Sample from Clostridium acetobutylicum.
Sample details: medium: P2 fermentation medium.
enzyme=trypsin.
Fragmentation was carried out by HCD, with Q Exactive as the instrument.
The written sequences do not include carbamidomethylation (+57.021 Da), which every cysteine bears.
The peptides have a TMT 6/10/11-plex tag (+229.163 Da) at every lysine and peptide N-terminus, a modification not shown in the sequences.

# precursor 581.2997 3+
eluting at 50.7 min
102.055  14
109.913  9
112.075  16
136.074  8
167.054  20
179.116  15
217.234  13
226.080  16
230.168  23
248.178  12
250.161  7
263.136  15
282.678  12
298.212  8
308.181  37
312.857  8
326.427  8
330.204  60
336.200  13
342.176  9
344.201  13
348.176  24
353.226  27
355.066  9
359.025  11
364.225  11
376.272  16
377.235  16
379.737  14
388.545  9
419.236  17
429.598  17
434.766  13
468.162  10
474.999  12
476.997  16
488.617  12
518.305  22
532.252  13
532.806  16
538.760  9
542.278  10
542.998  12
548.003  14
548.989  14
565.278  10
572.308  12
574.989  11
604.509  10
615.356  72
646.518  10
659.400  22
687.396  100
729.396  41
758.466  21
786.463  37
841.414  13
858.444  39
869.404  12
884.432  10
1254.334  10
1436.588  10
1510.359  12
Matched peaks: 102.06 (imm(E)), 230.17 (cleaved tag), 263.14 (y2), 308.18 (y5^2+), 353.23 (internal-PVR), 377.24 (b1), 419.24 (y3), 518.31 (y4), 615.36 (y5), 687.40 (b5-98), 729.40 (y6), 786.46 (b6-98), 841.41 (y7-17), 858.44 (y7), 884.43 (b6)
Best match: FLGS[Phospho]AVENPVRPF
Estimated probability: 99%
Mods: phosphorylation on S4
Formula: C75[13C]4H122N18[15N]O23P
Calculated monoisotopic mass: 1740.8803 Da
Mass error: -1.7 ppm
Backbone bonds with an ion: 7 of 12
Source protein: Phosphoglycerate kinase (pgk, O52632)
Location: 181-193
Measured neutral mass: 1740.877 Da